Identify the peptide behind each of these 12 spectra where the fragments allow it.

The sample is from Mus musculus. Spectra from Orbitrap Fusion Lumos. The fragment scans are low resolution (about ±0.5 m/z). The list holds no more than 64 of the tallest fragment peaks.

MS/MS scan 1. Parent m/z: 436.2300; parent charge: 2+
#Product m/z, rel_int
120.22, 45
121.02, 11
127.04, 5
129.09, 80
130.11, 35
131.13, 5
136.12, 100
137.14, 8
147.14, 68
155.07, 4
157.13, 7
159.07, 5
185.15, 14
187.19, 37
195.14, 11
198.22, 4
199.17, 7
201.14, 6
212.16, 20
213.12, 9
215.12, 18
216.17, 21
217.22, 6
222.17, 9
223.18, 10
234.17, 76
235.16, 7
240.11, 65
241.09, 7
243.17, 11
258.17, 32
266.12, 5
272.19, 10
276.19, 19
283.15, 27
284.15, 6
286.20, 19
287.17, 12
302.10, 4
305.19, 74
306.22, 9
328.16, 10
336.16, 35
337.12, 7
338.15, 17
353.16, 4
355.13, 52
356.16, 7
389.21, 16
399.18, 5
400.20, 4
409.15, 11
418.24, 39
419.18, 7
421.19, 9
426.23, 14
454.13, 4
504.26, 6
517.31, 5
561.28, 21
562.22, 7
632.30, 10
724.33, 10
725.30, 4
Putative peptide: unknown

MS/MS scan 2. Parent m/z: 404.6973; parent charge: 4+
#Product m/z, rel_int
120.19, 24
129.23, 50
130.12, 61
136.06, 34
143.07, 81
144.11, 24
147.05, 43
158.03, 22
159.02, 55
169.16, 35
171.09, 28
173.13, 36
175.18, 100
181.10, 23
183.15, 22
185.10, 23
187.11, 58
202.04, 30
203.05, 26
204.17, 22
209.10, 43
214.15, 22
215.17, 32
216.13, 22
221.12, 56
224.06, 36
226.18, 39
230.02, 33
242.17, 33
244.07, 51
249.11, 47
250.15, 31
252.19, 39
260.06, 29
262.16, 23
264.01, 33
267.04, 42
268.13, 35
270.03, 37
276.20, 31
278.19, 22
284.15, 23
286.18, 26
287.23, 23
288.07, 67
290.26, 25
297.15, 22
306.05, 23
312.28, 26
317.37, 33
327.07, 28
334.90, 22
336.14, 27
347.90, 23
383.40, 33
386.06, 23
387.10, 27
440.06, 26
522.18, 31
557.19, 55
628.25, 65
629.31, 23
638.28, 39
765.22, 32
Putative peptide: LVT(+79.97)KGSSHSGLT(+79.97)LR
Confidence in the match: very weak
Alternatives: LVTKGS(+79.97)SHSGLT(+79.97)LR - very weak; LVTKGSS(+79.97)HSGLT(+79.97)LR - very weak; TGTITTFEHAHNMR - very weak
Peak annotations (best match): 175.18 -> y1, 288.07 -> y2, 522.18 -> b4, 290.26 -> b5²⁺, 158.03 -> y1-NH3, 185.10 -> a2, 383.40 -> b11³⁺ or y7-H3PO4²⁺

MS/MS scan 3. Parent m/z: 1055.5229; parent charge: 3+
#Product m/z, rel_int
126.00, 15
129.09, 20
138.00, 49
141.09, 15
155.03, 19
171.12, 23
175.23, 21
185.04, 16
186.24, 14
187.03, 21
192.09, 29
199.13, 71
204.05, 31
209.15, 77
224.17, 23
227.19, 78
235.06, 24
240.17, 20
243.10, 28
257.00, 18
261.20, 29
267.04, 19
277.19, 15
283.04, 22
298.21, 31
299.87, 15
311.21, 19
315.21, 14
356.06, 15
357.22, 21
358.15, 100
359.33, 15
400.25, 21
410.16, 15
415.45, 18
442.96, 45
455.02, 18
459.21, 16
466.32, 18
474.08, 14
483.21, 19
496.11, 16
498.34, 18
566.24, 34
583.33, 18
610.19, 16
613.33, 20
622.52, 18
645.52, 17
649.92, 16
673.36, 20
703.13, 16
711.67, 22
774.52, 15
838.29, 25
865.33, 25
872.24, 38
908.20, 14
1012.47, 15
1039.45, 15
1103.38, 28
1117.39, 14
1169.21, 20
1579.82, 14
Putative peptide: unknown

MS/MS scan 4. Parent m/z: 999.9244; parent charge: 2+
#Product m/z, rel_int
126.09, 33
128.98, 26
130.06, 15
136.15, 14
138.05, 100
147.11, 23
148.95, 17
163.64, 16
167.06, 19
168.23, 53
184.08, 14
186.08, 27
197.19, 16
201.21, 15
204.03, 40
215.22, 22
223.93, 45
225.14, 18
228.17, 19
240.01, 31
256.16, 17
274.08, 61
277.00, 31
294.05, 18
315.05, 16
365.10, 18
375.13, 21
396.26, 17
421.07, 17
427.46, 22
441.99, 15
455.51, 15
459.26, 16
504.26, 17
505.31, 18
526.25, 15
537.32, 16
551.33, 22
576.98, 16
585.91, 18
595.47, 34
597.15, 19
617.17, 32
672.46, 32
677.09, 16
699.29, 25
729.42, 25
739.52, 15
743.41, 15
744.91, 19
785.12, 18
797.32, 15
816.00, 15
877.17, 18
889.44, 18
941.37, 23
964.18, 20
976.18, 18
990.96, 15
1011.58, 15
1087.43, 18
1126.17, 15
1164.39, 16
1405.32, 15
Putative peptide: no peptide assigned

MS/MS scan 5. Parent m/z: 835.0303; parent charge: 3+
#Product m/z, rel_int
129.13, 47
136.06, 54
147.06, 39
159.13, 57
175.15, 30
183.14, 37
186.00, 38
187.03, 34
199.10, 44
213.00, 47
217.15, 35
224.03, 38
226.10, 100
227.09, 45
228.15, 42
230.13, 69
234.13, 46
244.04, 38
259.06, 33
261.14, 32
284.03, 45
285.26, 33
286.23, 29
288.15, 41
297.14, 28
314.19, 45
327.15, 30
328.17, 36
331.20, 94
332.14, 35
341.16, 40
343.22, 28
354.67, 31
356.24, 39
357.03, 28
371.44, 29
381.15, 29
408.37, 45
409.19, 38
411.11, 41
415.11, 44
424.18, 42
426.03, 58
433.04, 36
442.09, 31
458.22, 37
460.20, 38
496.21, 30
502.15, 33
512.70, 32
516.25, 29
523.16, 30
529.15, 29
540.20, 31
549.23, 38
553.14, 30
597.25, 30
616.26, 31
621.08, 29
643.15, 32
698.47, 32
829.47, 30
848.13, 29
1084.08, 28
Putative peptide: KGT(+79.97)SLSSEGILSLEGC(+57.02)SSTAS(+79.97)GSK
Confidence in the match: very weak
Alternatives: KGTSLSSEGILSLEGC(+57.02)SS(+79.97)TAS(+79.97)GSK - very weak; KGTSLSSEGILSLEGC(+57.02)S(+79.97)STAS(+79.97)GSK - very weak; KGTS(+79.97)LSSEGILSLEGC(+57.02)SSTAS(+79.97)GSK - very weak
Peak annotations (best match): 147.06 -> y1, 234.13 -> y2, 458.22 -> y4, 529.15 -> y5, 186.00 -> b2, 371.44 -> b7²⁺, 621.08 -> b12²⁺, 129.13 -> y1-H2O, 356.24 -> b4-H3PO4

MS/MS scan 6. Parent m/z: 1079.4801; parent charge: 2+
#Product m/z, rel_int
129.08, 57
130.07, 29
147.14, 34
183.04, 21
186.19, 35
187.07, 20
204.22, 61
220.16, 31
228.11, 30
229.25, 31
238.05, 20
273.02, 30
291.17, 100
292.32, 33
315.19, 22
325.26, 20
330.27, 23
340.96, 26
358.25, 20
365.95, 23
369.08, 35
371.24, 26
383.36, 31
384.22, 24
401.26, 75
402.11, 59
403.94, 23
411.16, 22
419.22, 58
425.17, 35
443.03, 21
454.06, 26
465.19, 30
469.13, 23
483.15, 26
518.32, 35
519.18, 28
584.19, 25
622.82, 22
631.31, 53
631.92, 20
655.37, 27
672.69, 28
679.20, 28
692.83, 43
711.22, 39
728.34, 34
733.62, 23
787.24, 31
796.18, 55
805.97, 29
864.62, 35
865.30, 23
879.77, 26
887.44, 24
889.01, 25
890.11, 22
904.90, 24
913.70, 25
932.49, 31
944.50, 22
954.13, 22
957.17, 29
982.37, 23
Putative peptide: no confident match

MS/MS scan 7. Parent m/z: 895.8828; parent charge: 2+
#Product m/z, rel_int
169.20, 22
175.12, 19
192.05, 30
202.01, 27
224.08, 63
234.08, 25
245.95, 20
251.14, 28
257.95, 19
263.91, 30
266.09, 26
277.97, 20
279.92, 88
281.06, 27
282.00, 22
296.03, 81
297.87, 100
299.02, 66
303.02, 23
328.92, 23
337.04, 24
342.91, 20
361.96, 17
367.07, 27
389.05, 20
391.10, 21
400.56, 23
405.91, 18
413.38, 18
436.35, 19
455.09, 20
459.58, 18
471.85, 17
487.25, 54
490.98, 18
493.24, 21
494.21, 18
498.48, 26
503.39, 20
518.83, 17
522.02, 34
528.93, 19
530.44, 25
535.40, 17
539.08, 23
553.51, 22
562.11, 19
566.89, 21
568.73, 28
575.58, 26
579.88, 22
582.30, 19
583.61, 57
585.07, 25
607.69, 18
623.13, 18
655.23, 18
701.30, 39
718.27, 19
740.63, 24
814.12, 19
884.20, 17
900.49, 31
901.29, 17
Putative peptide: no confident match

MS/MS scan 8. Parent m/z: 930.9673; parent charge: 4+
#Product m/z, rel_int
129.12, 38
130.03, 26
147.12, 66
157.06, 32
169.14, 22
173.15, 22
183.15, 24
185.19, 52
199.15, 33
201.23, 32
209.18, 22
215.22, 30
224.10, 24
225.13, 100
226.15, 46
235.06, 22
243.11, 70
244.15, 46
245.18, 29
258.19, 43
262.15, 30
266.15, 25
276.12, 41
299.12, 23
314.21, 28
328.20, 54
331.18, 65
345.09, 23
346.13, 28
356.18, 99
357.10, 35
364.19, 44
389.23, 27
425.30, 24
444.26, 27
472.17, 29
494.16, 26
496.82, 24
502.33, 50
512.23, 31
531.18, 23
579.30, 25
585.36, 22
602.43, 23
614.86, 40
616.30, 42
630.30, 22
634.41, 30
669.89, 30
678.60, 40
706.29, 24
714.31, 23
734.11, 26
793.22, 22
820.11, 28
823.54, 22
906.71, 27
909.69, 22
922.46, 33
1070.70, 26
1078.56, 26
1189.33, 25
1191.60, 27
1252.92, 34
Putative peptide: unknown

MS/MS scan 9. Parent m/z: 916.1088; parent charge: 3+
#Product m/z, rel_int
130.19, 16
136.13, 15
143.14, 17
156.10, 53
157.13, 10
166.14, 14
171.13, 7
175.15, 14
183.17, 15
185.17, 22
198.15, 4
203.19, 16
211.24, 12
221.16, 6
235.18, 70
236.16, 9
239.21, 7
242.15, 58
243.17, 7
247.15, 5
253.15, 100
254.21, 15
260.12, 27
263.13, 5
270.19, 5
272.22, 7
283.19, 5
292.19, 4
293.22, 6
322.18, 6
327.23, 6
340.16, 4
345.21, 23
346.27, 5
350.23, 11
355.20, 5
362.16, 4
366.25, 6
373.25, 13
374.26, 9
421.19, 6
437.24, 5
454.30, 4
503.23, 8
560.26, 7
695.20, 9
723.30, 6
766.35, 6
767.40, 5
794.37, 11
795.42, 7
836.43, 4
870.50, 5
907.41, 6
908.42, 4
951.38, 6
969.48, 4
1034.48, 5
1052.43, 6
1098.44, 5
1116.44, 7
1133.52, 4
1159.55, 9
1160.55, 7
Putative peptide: unidentified

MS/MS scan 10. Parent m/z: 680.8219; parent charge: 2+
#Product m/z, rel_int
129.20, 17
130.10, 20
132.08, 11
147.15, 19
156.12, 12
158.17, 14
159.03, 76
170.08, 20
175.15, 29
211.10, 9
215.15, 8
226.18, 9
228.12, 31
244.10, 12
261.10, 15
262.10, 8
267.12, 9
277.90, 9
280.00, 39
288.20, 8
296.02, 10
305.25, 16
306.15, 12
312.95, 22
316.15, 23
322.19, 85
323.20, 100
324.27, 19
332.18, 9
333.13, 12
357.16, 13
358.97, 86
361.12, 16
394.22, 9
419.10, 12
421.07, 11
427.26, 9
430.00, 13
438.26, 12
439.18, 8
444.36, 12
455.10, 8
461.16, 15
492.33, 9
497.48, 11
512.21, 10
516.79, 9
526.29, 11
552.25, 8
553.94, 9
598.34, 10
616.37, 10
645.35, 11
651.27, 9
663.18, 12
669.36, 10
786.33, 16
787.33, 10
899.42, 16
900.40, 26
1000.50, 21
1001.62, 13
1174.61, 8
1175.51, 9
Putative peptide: no confident match

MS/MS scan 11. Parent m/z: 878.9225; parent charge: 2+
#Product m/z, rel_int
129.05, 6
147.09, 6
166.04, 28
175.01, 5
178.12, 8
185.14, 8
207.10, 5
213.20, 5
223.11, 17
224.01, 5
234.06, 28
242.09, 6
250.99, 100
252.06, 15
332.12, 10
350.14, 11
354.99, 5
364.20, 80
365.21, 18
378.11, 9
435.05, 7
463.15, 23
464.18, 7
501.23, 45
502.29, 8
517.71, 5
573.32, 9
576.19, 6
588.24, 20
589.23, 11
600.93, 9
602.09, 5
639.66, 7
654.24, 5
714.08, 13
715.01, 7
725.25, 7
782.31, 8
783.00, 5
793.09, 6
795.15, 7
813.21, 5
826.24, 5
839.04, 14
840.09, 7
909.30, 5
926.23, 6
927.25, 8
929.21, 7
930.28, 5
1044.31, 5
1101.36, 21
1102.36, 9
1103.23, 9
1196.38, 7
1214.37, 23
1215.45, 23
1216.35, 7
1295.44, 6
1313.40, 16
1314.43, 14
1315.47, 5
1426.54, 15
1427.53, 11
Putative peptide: unknown

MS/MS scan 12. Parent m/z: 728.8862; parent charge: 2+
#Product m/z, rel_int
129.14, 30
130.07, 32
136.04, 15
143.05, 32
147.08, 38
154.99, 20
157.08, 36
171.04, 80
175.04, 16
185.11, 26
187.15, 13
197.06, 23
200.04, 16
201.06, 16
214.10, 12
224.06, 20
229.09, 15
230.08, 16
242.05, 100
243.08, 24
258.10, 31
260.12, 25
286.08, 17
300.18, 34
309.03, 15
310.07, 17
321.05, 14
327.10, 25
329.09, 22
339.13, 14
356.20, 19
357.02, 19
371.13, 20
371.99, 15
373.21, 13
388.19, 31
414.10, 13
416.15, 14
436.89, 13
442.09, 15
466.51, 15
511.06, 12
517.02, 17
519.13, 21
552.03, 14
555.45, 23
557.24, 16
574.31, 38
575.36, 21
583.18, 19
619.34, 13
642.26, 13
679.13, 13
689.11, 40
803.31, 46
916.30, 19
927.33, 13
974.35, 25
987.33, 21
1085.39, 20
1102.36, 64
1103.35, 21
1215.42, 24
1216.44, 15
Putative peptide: AALMSKNSLLS(+79.97)LK via the M+1 peak
Confidence in the match: very strong
Peak annotations: 147.08 -> y1, 260.12 -> y2, 143.05 -> b2, 803.31 -> b8, 916.30 -> b9, 129.14 -> y1-H2O, 130.07 -> y1-NH3, 242.05 -> y2-H2O, 329.09 -> y3-H3PO4, 555.45 -> y5-H3PO4, 642.26 -> y6-H3PO4